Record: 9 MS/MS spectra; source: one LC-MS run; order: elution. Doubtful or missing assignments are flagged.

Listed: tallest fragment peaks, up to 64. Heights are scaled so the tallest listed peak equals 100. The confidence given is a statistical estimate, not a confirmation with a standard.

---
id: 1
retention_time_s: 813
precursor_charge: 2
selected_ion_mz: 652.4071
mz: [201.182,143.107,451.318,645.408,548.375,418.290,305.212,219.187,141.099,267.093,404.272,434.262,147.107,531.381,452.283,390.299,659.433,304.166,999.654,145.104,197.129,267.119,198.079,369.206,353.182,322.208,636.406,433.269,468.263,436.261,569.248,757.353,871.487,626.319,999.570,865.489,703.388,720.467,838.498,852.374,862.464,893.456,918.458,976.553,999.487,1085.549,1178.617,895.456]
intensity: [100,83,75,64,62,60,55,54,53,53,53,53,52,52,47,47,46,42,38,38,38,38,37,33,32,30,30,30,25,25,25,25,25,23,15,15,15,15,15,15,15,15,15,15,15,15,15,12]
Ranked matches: not identified

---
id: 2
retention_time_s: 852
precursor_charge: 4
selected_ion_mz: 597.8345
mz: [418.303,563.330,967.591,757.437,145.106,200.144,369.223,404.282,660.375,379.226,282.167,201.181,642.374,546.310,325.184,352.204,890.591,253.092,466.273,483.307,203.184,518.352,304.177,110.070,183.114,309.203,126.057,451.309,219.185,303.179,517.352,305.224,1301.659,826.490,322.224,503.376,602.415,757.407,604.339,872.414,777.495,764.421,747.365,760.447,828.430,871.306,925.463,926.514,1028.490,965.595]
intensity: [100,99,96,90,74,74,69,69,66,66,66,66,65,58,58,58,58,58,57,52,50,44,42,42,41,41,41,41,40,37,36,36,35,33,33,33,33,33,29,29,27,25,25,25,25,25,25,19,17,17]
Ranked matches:
#1 (+304.21)-MAEAEGSSPLLLQPPPPPPR (confidence 90%)
Intensity explained: 26% | Organism: Rattus norvegicus
Explained peaks:
y3: 369.223
y4: 466.273
y5: 563.330
y5++: 282.167
y6: 660.375
y7: 757.437
y7++: 379.226
y3-NH3: 352.204
y5-NH3: 546.310

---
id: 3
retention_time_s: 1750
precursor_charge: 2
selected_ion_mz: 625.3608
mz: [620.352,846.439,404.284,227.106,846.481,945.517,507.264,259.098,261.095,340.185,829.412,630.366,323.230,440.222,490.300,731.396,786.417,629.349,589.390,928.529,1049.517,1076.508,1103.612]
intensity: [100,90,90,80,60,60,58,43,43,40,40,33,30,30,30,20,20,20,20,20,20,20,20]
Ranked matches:
#1 (+304.21)-VPELFANR (confidence 50%)
Explained peaks:
y4: 507.264
y5: 620.352
y7: 846.439
b1: 404.284
b3: 630.366
y6-H2O: 731.396
y7-NH3: 829.412
int PEL: 340.185

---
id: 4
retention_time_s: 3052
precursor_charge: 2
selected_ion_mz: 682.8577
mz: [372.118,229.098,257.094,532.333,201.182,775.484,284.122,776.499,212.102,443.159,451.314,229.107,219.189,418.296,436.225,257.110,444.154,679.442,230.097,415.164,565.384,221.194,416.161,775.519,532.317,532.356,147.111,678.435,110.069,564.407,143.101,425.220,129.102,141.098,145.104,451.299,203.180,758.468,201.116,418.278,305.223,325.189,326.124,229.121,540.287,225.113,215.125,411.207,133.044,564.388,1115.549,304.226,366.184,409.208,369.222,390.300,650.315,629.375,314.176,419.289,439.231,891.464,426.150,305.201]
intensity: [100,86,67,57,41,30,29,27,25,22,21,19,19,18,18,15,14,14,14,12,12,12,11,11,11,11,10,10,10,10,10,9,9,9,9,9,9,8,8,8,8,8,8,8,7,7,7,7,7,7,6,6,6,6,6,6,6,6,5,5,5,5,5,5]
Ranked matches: not identified

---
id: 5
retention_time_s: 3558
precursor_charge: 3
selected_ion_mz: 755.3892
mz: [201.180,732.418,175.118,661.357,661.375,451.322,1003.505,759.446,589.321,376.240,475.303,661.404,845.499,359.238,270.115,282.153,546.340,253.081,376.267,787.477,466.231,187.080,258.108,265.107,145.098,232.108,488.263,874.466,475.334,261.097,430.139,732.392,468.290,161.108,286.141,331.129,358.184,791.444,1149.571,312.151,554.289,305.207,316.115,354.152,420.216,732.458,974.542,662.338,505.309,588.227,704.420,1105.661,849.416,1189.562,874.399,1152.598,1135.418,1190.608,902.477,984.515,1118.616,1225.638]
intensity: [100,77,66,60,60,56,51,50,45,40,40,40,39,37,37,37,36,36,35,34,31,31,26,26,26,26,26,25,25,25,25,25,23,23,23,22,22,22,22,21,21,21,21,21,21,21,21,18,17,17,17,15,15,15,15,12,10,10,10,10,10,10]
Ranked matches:
#1 (+304.21)-AVADALETGEEDAVTEALR (confidence 99%)
Intensity explained: 31% | Organism: Rattus norvegicus
Explained peaks:
y1: 175.118
y3: 359.238
y5: 589.321
y7: 759.446
y8: 874.466
y9: 1003.505
y11: 1189.562
b4: 661.375
b5: 732.418
b6: 845.499
b7: 974.542
a5: 704.420
int ADA: 258.108
int VAD: 286.141
int GEE: 316.115

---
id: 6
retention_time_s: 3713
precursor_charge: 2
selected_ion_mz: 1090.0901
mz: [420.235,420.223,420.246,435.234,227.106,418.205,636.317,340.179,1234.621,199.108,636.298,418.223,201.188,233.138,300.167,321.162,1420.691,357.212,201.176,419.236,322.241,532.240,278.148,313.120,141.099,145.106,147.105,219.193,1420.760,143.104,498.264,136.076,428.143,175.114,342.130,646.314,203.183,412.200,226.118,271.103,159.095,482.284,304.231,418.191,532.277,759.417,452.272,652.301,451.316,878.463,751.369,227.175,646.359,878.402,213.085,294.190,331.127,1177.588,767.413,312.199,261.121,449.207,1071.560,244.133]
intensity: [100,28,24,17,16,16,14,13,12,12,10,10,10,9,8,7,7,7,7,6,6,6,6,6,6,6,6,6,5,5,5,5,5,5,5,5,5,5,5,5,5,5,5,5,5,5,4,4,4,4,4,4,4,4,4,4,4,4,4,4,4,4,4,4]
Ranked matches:
#1 (+304.21)-DPELWGSVLLESNPYR (confidence 90%)
Intensity explained: 34% | Organism: Rattus norvegicus
Explained peaks:
y3: 435.234
y5: 636.317
y11: 1234.621
y13++: 767.413
b1: 420.235
b4: 759.417
y3-NH3: 418.205
b7-H2O: 1071.560
int GSVL: 357.212
immonium Y: 136.076

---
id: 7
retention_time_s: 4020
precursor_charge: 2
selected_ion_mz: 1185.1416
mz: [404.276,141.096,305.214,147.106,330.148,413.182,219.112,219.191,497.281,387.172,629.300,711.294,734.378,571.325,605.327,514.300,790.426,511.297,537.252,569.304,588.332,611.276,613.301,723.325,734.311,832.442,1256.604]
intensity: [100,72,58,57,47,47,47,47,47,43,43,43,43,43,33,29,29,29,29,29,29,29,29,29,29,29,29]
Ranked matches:
#1 (+304.21)-VSALEVLPDRVDDSPPAER (confidence 60%)
Explained peaks:
y5: 569.304
y11: 1256.604
b1: 404.276
cleaved tag: 305.214

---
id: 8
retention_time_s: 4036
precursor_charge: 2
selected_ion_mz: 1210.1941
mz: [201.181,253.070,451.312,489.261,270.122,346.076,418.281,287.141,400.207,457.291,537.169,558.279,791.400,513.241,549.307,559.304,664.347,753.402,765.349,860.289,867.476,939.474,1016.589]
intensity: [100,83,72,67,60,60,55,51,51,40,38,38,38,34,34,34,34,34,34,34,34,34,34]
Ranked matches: no peptide assigned

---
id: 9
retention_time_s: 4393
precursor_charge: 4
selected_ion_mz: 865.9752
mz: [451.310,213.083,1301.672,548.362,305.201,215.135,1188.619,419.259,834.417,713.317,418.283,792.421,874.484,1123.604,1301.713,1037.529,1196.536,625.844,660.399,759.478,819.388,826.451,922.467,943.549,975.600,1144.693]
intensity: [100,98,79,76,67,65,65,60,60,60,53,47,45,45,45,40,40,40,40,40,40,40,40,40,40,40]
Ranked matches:
#1 (+304.21)-NIQVDEANLLTWQGLIVPDNPPYDK(+304.21) (confidence 90%)
Intensity explained: 31% | Organism: Rattus norvegicus
Explained peaks:
y1: 451.310
y4: 826.451
b1: 419.259
b3: 660.399
b4: 759.478
b5: 874.484
b8: 1188.619
b9: 1301.713

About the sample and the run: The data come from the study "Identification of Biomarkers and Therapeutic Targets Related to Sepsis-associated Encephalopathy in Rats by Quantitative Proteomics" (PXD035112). The sample analysed here came from Rattus norvegicus. Whole brains (3 pooled per tube) lysed in SDS buffer, reduced, alkylated, trypsin digested, iTRAQ 8-plex labelled, high-pH reversed-phase fractionated into 12 fractions, nano-LC C18 with data-dependent acquisition on a TripleTOF 5600. The peptides come from proteins digested with trypsin. Acquisition instrument: TripleTOF 5600.